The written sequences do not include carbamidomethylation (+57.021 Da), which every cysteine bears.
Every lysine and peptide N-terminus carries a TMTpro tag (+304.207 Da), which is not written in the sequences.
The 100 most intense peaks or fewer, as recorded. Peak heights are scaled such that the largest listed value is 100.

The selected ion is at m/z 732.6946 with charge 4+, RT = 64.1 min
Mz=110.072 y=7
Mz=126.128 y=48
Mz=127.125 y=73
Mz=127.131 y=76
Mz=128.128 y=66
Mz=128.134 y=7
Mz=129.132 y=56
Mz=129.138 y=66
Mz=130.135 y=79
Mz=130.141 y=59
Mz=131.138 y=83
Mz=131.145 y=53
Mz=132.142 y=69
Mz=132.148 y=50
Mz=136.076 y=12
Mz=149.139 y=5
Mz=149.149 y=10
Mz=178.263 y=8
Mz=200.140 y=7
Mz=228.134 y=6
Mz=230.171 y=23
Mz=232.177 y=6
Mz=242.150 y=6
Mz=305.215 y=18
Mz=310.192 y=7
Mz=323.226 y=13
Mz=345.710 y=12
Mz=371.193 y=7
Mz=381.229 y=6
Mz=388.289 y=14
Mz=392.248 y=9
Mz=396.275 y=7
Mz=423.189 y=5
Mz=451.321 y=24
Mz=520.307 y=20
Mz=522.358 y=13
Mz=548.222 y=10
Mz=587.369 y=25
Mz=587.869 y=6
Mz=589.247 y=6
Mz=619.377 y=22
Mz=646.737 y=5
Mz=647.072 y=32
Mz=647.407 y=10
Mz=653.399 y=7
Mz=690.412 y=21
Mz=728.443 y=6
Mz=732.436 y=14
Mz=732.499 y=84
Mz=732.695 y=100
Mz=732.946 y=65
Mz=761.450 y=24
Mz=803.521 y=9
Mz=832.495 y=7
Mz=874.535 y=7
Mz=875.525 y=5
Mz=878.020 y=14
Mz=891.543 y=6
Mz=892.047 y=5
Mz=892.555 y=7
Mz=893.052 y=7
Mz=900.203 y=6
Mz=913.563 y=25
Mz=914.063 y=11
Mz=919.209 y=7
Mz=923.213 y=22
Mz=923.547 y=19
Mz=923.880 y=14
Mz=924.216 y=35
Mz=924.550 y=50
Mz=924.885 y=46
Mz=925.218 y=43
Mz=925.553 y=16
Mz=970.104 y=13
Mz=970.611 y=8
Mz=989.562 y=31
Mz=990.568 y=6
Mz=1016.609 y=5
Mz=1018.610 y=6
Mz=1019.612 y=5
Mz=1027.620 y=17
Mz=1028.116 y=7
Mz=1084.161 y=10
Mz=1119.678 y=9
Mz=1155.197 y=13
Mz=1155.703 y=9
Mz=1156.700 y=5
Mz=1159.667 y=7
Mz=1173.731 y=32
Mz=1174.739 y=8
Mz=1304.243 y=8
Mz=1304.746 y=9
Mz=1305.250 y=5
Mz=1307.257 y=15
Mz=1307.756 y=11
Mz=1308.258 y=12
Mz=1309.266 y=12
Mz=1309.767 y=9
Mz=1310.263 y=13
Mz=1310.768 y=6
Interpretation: SQVAALDLGYKPGVEAIRK (0.99)
Modified residues: only the fixed ones
Molecular formula: C114[13C]21H226N28[15N]6O36
Precursor mass error: +2.3 ppm
Intensity explained: 69%
Cleavages seen: 13 of 18
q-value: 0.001
Protein: NADH-ubiquinone oxidoreductase 75 kDa subunit, mitochondrial (Ndufs1, Q91VD9)
Location: 521-539
Organism: Mus musculus
Precursor neutral mass: 2926.749 Da
Order taken from the database: P12-E15, A16-R18
Peaks accounted for: 451.321: y1; 396.275: y4^2; 1173.731: y8; 587.369: y8^2; 803.521: y9^2; 913.563: y11^2; 970.104: y12^2; 647.072: y12^3; 1027.620: y13^2; 1084.161: y14^2; 1119.678: y15^2; 1155.197: y16^2; 392.248: b1; 520.307: b2; 619.377: b3; 690.412: b4; 761.450: b5; 874.535: b6; 989.562: b7; 1159.667: b9; 878.020: b11^2; 1018.610: y13-18^2; 728.443: precursor-17^4; 732.695: precursor^4; 200.140: int. QV-28; 228.134: int. QV; 242.150: int. VAA; 371.193: int. AALD; 653.399: int. GYK; 136.076: Y immonium; 305.215: tag ion; 126.128: reporter ion; 127.125: reporter ion; 127.131: reporter ion; 128.128: reporter ion; 128.134: reporter ion; 129.132: reporter ion; 129.138: reporter ion; 130.135: reporter ion; 130.141: reporter ion; 131.138: reporter ion; 131.145: reporter ion; 132.142: reporter ion; 132.148: reporter ion; 587.869: y8^2+i; 647.407: y12^3+i; 732.946: precursor^4+i; 914.063: y11^2+i; 970.611: y12^2+i; 990.568: b7+i; 1028.116: y13^2+i; 1155.703: y16^2+i; 1174.739: y8+i

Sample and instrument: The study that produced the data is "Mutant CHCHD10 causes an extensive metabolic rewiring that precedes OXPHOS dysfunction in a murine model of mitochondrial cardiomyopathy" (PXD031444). organism=Mus musculus. Experimental condition: material: heart. Peptides were produced with trypsin as the protease. MS2 spectra: HCD, acquired on Orbitrap Fusion Lumos.